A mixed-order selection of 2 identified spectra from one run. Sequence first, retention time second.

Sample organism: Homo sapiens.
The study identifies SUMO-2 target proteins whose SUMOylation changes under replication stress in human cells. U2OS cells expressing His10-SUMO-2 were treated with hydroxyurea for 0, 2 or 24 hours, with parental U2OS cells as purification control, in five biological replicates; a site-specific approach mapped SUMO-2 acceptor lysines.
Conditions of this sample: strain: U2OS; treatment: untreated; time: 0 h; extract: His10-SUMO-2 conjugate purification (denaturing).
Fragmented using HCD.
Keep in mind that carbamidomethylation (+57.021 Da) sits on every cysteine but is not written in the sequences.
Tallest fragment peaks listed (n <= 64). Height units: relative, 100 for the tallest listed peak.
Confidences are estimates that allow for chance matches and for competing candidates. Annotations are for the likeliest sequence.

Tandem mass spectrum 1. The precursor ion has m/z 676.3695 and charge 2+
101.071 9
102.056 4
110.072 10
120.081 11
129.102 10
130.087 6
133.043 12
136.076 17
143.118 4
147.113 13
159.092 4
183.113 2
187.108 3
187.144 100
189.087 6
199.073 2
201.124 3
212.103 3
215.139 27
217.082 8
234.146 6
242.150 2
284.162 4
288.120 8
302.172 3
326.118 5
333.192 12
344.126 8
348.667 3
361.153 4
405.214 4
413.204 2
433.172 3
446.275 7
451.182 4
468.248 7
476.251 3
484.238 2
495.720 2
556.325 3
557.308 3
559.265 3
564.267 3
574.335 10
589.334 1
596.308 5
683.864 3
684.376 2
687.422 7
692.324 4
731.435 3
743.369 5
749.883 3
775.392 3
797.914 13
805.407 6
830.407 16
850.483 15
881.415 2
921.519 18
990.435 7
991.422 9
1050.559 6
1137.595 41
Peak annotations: 101.07 [immonium Q], 102.06 [immonium E], 129.10 [y1-H2O+], 130.09 [y1-NH3+], 136.08 [immonium Y], 147.11 [y1+], 159.09 [immonium W], 183.11 [internal LS-H2O], 187.14 [a2+], 189.09 [internal SE-CO], 199.07 [internal SE-H2O], 201.12 [internal LS], 215.14 [b2+], 217.08 [internal SE], 242.15 [internal IQ], 284.16 [b3-H2O+], 288.12 [internal SEA], 302.17 [b3+], 333.19 [y2+], 405.21 [internal YIQ], 413.20 [b4-H2O+], 446.28 [y3+], 451.18 [internal SEAY], 476.25 [internal AYIQ], 484.24 [b5-H2O+], 556.33 [y4-H2O+], 557.31 [y4-NH3+], 574.34 [y4+], 687.42 [y5+], 850.48 [y6+], 921.52 [y7+], 1050.56 [y8+], 1137.60 [y9+]
Rank 1: TLSEAYIQIWK (99%)
tR = 70.4 min

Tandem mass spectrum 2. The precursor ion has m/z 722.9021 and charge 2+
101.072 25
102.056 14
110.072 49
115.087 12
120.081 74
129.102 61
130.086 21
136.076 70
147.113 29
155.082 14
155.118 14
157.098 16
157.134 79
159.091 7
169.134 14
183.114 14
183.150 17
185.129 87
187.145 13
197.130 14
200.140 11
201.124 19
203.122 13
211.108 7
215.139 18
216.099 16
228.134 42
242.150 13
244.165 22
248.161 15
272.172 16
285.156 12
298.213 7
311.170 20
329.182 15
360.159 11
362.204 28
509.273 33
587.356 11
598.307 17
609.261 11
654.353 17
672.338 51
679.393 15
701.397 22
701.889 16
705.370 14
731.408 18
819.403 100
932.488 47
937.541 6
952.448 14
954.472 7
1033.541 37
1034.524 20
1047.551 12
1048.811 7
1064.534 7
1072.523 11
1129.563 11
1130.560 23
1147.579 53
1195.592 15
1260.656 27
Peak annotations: 120.08 [immonium F], 129.10 [y1-H2O+], 130.09 [y1-NH3+], 136.08 [immonium Y], 147.11 [y1+], 157.13 [a2+], 185.13 [b2+], 187.15 [internal TL-CO], 197.13 [internal TL-H2O], 200.14 [internal LN-CO], 215.14 [internal TL], 216.10 [internal NT], 228.13 [internal LN], 248.16 [y2+], 298.21 [b3+], 311.17 [internal LNT-H2O], 329.18 [internal LNT], 362.20 [y3+], 509.27 [y4+], 672.34 [y5+], 819.40 [y6+], 932.49 [y7+], 1033.54 [y8+], 1129.56 [y9-H2O+], 1130.56 [y9-NH3+], 1147.58 [y9+], 1260.66 [y10+]
Rank 1: ALLNTLFYFNTK (90%)
tR = 84.2 min